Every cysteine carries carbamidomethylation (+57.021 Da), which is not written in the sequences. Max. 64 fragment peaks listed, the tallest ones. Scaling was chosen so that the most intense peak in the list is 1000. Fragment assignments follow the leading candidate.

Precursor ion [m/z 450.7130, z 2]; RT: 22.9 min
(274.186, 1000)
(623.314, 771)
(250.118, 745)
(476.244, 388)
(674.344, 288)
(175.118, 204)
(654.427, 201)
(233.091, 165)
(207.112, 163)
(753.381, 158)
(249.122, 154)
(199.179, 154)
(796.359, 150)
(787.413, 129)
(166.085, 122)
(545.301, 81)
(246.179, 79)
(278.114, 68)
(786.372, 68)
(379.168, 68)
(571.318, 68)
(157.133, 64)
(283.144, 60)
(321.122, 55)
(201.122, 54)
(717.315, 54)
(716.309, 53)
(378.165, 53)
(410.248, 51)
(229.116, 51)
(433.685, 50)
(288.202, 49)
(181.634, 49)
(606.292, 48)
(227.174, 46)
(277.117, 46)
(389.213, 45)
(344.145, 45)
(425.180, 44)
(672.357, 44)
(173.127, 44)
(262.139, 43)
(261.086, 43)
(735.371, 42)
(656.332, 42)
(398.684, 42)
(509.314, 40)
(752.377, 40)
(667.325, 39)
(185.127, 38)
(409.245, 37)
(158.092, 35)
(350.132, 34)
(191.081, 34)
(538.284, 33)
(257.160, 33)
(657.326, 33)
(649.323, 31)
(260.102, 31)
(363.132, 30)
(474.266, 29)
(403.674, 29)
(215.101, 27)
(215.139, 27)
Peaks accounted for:
175.118,y1+ +R
274.186,y2+ +V
389.213,y3+ +D
476.244,y4+ +S
623.314,y5+ +F
786.372,y6+ +Y
278.114,b2+ +NY
425.180,b3+ +F
158.092,y1-NH3+
257.160,y2-NH3+
606.292,y5-NH3+
260.102,b2-H2O+
261.086,b2-NH3+
250.118,a2+
215.101,int. DV
350.132,int. FSD
Candidate: NYFSDVR (secure, 99%)
PTMs: none; Chemical formula: C40H57N11O13; Monoisotopic mass: 899.4137 Da; Mass error: -2.5 ppm; Source protein: Protein TED1 (TED1, P40533); Residues: 58-64; Precursor neutral mass: 899.411 Da; Order not fixed by the main ion series: none

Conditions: The sample was obtained from Saccharomyces cerevisiae. Experimental condition: strain: BY4741; material: isolated vacuoles; genotype: vps35 deletion; time: stationary phase. Proteolysis: trypsin. The instrument in this experiment was Orbitrap Eclipse; ions were fragmented by HCD.